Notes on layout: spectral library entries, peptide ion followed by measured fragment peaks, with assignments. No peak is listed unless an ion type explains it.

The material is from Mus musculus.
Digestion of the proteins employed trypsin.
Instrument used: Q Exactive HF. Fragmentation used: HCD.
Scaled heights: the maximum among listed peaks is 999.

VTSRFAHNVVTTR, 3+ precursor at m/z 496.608
110.07	999	imm. H
173.13	225	a2
175.12	200	y1
201.12	184	b2
214.12	113	b4-NH3^2+
377.21	337	y3
400.21	429	b7^2+
457.24	739	b8^2+
476.28	680	y4
490.93	197	parent-NH3^3+
506.77	106	b9^2+
575.35	377	y5
634.37	89	a6
635.83	124	y11-NH3^2+
644.35	304	y11^2+
662.36	396	b6
672.37	105	y6-NH3
686.36	229	y12-NH3^2+
689.40	504	y6
694.87	475	y12^2+
799.42	165	b7
Match probability: 0.99

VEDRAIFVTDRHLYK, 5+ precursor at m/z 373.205
102.06	70	imm. E
110.07	49	imm. H
120.08	999	imm. F
129.10	246	y1-H2O
130.09	185	y1-NH3
136.08	187	imm. Y
147.11	320	y1
201.12	112	a2
219.15	137	internal FV-CO
247.14	43	internal FV
292.17	37	y2-H2O
310.18	221	y2
343.17	45	internal DRA
358.71	53	y5^2+
383.17	105	internal EDR-H2O
401.18	80	internal EDR
456.26	76	internal DRAI
457.75	49	y7-H2O^2+
466.75	447	y7^2+
472.21	166	internal EDRA
510.24	36	internal TDRH
516.29	300	b9^2+
589.82	187	y9^2+
684.37	71	b6
831.45	40	b7
932.49	87	y7
Match probability: 0.99

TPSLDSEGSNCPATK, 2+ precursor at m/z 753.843
129.10	188	y1-H2O
130.09	82	y1-NH3
147.11	265	y1
171.11	583	a2
173.13	199	internal SL-CO
185.09	159	internal PS
199.11	605	b2
201.12	110	internal SL
248.16	212	y2
268.13	272	b3-H2O
280.16	91	internal PSL-H2O
286.14	319	b3
298.18	77	internal PSL
316.15	87	internal SLD
319.20	74	y3
371.23	137	a4
381.21	208	b4-H2O
399.22	133	b4
413.20	210	internal PSLD
416.25	615	y4
514.25	254	b5
519.26	93	y5
633.30	103	y6
694.31	118	y14-H2O^2+
703.32	681	y14^2+
712.31	46	b7-H2O
730.33	101	b7
744.84	358	parent-H2O^2+
777.36	684	y8
906.40	267	y9
993.43	690	y10
1073.42	102	b11-H2O
1091.43	180	b11
1108.46	999	y11
1221.55	385	y12
1308.57	604	y13
Match probability: 0.99

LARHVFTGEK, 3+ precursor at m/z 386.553
102.06	63	imm. E
110.07	999	imm. H
120.08	286	imm. F
129.10	510	y1-H2O
130.09	333	y1-NH3
147.11	349	y1
159.08	40	internal TG
239.65	73	b4^2+
289.18	45	b5^2+
333.18	60	y3
341.23	75	b3
434.23	219	y4
478.29	310	b4
522.79	156	y9^2+
577.36	59	b5
581.29	228	y5
724.43	53	b6
Match probability: 0.99

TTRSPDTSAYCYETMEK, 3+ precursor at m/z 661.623
102.06	86	imm. E
129.10	178	y1-H2O
130.09	99	y1-NH3
136.08	999	imm. Y
147.11	229	y1
213.09	83	internal PD
239.08	120	internal YC-CO
258.14	74	y2-H2O
267.08	95	internal YC
276.16	73	y2
300.12	128	internal SPD
371.18	58	b7-H2O^2+
407.20	95	y3
414.70	130	b8-H2O^2+
423.70	86	b8^2+
459.22	62	b9^2+
508.25	213	y4
637.29	133	y5
658.31	214	b6
741.36	74	b7-H2O
759.36	128	b7
800.35	318	y6
828.39	147	b8-H2O
829.38	68	b8-NH3
846.40	201	b8
889.44	182	a9
899.42	56	b9-H2O
903.36	518	y7
917.43	531	b9
1066.42	383	y8
1137.45	80	y9
Match probability: 0.99